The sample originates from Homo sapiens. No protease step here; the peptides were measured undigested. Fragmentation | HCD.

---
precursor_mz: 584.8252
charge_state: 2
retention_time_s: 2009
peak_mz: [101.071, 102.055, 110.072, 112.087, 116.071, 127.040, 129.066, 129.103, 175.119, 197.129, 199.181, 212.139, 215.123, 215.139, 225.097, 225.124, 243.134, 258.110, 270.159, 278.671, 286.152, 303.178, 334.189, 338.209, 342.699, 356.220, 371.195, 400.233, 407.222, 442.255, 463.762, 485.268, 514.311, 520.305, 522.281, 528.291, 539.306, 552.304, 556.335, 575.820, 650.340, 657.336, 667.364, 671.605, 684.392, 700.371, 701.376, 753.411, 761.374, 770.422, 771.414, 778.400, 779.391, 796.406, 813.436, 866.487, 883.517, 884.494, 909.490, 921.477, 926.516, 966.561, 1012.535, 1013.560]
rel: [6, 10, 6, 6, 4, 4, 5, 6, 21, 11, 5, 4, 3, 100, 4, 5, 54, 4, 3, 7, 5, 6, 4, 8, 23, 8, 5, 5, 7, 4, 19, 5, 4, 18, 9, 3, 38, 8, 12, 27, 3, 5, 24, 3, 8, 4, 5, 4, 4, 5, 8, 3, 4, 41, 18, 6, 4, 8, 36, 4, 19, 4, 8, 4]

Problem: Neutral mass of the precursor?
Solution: By the relation M = (m/z − 1.00728) × 2, M is 1167.636 Da.

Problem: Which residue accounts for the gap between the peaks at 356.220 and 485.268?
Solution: The residue mass of glutamate (E) is 129.043, which matches the gap of 129.048.

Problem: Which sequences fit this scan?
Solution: EIIEQPRQR
Assignment confidence: confident, 99%
Also possible: none close

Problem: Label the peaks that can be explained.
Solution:
215.139  a2
243.134  b2
796.406  y6-17
539.306  y4-17
909.490  y7-17
575.820  prec-18^2
667.364  y5-17
342.699  y5^2
175.119  y1
926.516  y7
463.762  y7^2
813.436  y6
520.305  y8^2
556.335  y4
102.055  a1
684.392  y5
338.209  b3-18
356.220  b3
278.671  y4^2
407.222  y6^2
303.178  y2
112.087  R-17 immonium
101.071  Q immonium
371.195  int. IEQ
225.124  b2-18
286.152  y2-17
485.268  b4
258.110  int. EQ
442.255  y3-17
334.189  y5-17^2
270.159  y4-17^2